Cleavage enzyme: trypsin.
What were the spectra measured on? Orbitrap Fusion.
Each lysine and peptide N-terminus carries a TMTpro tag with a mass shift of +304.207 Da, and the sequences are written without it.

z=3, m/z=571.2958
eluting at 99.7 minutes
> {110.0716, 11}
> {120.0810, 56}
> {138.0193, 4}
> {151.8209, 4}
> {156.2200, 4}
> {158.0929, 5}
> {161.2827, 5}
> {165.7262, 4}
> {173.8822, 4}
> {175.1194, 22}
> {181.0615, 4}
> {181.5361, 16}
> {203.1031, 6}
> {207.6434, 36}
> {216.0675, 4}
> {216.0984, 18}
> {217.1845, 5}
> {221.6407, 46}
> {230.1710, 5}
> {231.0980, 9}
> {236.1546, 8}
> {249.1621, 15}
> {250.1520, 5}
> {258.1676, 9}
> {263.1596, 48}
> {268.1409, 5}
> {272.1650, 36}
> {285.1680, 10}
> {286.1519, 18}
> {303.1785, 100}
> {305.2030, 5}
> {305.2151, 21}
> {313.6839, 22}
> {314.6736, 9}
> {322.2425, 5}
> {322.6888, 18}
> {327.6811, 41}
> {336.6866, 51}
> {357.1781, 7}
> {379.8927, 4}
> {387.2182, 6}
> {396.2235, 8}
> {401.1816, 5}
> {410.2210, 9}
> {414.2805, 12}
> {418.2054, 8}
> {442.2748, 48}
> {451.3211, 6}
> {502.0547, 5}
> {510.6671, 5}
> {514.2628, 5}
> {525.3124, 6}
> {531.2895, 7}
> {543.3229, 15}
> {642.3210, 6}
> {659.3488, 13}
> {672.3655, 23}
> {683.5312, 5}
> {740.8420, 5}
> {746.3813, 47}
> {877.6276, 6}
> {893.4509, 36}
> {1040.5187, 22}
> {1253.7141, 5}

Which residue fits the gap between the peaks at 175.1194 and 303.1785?
Spacing 128.0591 -> glutamine (Q), residue mass 128.0586.

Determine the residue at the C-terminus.
That is arginine (R).

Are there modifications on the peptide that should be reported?
None to report.

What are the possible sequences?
{"HTEFFSQLDQR": "confident, 99%"}

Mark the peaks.
175.12 y1, 303.18 y2, 418.21 y3, 531.29 y4, 659.35 y5, 746.38 y6, 893.45 y7, 1040.52 y8, 442.27 b1, 221.64 b1^2, 543.32 b2, 272.17 b2^2, 672.37 b3, 336.69 b3^2, 410.22 b4^2, 158.09 y1-17, 285.17 y2-18, 286.15 y2-17, 401.18 y3-17, 514.26 y4-17, 642.32 y5-17, 525.31 b2-18, 263.16 b2-18^2, 327.68 b3-18^2, 414.28 a1, 203.10 internal TE-28, 216.10 internal SQ, 231.10 internal TE, 357.18 internal QLD, 110.07 immonium H, 120.08 immonium F, 305.22 tag ion

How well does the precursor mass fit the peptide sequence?
The m/z calculates to 571.2956, so the error is +0.3 ppm.

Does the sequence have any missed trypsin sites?
No site was missed.

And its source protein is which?
Nesprin-1 (Syne1, Q6ZWR6), residues 963 to 973.

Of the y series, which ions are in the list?
y1, y2, y3, y4, y5, y6, y7 and y8.